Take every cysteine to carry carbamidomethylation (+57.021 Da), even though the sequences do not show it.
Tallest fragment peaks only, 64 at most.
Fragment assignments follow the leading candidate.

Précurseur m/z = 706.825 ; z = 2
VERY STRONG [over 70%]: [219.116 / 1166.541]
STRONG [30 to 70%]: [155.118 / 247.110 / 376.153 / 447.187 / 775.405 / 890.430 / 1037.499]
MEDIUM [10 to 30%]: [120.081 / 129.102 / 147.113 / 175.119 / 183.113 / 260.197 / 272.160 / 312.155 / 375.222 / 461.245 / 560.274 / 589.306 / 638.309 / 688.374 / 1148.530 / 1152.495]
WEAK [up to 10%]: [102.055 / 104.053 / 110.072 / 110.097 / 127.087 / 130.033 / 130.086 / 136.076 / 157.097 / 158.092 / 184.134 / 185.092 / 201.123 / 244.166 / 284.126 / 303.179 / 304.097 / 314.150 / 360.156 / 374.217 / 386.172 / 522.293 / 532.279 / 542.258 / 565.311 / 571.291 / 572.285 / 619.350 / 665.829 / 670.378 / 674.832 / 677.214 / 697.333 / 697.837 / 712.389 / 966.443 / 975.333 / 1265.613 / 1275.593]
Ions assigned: 175.119 y1+; 303.179 y2+; 374.217 y3+; 461.245 y4+; 589.306 y5+; 688.374 y6+; 775.405 y7+; 890.430 y8+; 1037.499 y9+; 1166.541 y10+; 1265.613 y11+; 247.110 b2+; 376.153 b3+; 158.092 y1-NH3+; 571.291 y5-H2O+; 572.285 y5-NH3+; 1148.530 y10-H2O+; 183.113 b2-CH4SO+; 312.155 b3-CH4SO+; 219.116 a2+; 674.832 precursor-CH4SO++; 102.055 Imm-E; 104.053 Imm-M; 120.081 Imm-F
Matches:
1. M(ox)VEFDSVQSAQR	99%
Modifications: oxidation on M1
Elemental formula: C58H93N17O22S
Intensity explained: 66%
Bond coverage: 11 of 11
Protein match: Heterogeneous nuclear ribonucleoprotein L (HNRNPL, P14866)
Order taken from the database: none

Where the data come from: Species: Homo sapiens. Conditions of this sample: method: Q Exactive, LC-MS/MS. Fragmented using HCD.